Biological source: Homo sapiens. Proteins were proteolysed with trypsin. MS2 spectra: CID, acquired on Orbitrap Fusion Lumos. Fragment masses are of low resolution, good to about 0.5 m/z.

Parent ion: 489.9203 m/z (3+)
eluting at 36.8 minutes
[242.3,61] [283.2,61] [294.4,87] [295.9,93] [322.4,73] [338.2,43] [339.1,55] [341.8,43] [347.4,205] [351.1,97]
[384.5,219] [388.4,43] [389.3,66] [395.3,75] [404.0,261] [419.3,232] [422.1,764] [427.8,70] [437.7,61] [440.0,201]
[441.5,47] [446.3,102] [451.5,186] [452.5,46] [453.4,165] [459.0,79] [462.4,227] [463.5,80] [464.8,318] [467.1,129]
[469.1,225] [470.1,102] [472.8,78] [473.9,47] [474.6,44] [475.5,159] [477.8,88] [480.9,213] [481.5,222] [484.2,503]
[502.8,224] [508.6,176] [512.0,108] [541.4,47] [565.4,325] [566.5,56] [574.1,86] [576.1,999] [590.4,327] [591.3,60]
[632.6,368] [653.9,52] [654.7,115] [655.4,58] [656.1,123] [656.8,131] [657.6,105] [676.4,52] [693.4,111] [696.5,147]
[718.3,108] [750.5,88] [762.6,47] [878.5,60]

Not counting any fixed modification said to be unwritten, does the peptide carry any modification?
Yes. To be listed: a TMTpro tag on the N-terminus.

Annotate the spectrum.
295.9: y4++, 322.4: y2, 419.3: b1, 440.0: b5++, 441.5: y6++, 453.4: y3, 462.4: a2, 484.2: precursor-H2O+++, 508.6: b6++, 574.1: b7++, 590.4: y4, 591.3: y4 isotope, 718.3: y5, 750.5: b4, 878.5: b5

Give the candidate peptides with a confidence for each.
(+304.21)-NAPYQHMFR
ID confidence: highly likely